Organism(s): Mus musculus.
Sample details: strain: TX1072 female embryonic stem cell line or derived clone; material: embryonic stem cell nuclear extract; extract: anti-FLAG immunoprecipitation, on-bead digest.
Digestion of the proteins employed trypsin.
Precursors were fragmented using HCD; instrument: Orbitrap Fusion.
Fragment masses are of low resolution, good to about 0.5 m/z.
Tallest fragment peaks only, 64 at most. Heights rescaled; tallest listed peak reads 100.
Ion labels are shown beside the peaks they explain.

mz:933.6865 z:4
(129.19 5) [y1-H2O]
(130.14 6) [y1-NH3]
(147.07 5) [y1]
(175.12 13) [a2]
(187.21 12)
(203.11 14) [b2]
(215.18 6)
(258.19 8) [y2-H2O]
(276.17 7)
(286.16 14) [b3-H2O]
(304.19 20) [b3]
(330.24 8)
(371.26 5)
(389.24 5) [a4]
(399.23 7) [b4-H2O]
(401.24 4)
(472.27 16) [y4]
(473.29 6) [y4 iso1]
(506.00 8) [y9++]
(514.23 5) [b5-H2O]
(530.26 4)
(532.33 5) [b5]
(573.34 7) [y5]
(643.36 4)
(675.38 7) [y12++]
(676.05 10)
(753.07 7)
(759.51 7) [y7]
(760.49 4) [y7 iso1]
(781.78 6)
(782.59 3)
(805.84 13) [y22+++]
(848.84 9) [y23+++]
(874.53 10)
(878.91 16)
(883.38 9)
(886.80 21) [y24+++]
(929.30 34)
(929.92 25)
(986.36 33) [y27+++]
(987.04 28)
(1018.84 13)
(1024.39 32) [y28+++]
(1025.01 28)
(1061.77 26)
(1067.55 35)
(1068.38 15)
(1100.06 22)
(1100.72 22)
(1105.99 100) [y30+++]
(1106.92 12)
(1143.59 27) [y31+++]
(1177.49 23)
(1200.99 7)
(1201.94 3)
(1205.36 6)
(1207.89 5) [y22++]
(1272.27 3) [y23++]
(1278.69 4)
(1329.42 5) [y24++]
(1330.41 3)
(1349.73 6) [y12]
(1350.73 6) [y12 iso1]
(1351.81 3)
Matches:
1) MATLDENGNQNEASRPGFAFCQPLEHNSVTPVEK picked at isotope +1 (leaning)
2) MATLDENGNQNEASRPGFAFCQPLEHN(+0.98)SVTPVEK (doubtful)
3) MATLDEN(+0.98)GNQNEASRPGFAFCQPLEHNSVTPVEK (doubtful)